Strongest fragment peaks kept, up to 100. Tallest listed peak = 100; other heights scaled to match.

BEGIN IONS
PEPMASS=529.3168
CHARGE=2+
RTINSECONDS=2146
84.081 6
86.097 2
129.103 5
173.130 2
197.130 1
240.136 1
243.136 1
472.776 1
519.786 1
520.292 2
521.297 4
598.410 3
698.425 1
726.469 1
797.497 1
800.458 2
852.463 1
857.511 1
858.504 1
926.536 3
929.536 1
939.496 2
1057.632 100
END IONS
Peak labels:
858.504 y7
929.536 y8 +A
698.425 b6
797.497 b7 +V
926.536 b8 +E
243.136 y2-H2O
1057.632 precursor
84.081 immonium K-NH3
86.097 immonium L/I
Ranking:
* KALQEKVEI: 90%
Elemental formula: C47H84N12O15; Calculated monoisotopic mass: 1056.6179 Da; Matched intensity: 81%; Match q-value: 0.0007; Protein match: X-ray repair cross-complementing protein 5 (XRCC5, P13010); Species: Homo sapiens

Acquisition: Taxonomy: Homo sapiens. The sample: run type: fraction series; strain: SK-N-MC expressing HLA-A*02:01; material: cells; health: Ewing sarcoma; treatment: untreated; extract: HLA class I peptides (bb7.2 immunoprecipitation); fraction: 6. No digest: the peptides were measured without adding a protease. Instrument = Orbitrap Fusion.